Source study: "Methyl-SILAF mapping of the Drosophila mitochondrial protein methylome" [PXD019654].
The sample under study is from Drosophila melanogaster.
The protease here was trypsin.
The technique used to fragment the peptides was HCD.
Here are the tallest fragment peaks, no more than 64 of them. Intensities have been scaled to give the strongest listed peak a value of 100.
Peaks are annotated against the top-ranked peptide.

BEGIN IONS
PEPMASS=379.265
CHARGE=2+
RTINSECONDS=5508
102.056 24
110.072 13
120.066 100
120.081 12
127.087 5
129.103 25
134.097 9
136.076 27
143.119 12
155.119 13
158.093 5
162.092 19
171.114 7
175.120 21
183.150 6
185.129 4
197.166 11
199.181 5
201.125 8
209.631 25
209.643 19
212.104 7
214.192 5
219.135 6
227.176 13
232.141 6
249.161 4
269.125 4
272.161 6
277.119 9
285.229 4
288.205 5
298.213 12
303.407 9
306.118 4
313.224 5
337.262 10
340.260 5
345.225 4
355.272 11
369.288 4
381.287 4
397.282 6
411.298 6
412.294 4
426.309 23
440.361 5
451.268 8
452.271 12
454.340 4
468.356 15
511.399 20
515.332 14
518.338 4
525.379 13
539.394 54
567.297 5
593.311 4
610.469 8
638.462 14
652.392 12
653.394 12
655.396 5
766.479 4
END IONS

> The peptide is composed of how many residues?
7 amino acid residues.

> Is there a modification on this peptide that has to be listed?
No modifications to list.

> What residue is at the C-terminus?
Threonine (T)

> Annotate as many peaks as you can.
120.066 is y1; 219.135 is y2; 355.272 is b3; 468.356 is b4; 539.394 is b5; 638.462 is b6; 102.056 is y1-H2O; 201.125 is y2-H2O; 272.161 is y3-H2O; 337.262 is b3-H2O; 214.192 is a2; 440.361 is a4; 511.399 is a5; 610.469 is a6; 298.213 is internal-LIA; 340.260 is internal-LLI; 397.282 is internal-LIAV; 411.298 is internal-LLIA

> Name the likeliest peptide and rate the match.
KLLIAVT
ID confidence: 0.90

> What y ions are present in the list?
y1 and y2.

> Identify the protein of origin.
ATP synthase subunit gamma, mitochondrial (ATPsyngamma, O01666), residues 93 to 99.

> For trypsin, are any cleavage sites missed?
Missed cleavages: 1; C-terminal to K1.

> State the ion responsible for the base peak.
The signal at m/z 120.066 corresponds to y1, namely the last residue (T), charge 1+.